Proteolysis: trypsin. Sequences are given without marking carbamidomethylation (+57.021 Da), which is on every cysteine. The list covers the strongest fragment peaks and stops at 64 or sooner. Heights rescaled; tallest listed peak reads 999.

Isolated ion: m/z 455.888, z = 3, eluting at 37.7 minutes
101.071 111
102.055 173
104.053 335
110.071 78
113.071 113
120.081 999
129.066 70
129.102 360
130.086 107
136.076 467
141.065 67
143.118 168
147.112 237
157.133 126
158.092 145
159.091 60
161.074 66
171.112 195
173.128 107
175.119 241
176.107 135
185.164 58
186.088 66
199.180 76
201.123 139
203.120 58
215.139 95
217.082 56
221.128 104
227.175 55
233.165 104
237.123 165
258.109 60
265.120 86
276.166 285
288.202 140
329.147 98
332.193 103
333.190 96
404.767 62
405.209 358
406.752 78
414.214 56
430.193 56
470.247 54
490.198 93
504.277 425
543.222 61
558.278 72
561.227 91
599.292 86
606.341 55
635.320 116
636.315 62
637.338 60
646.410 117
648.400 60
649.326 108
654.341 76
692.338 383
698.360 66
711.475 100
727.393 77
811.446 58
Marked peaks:
* 101.071 = imm. Q
* 102.055 = imm. E
* 104.053 = imm. M
* 158.092 = y1-NH3
* 175.119 = y1
* 276.166 = y2
* 329.147 = int QEA
* 405.209 = y3
* 430.193 = int TQEA
* 490.198 = b4
* 504.277 = y4
* 543.222 = b5-H2O
* 558.278 = y10-H2O++
* 635.320 = y5
* 692.338 = y6
Rank 1: MTQEALGMVETR
How sure: near certain, 99%
Modified residues: none
Molecular formula: C55H96N16O20S2
Calculated monoisotopic mass: 1364.6428 Da
Share of listed intensity explained: 33%
Neutral mass: 1364.642 Da
Residues whose order the peaks leave open: M1-E4, A5-L6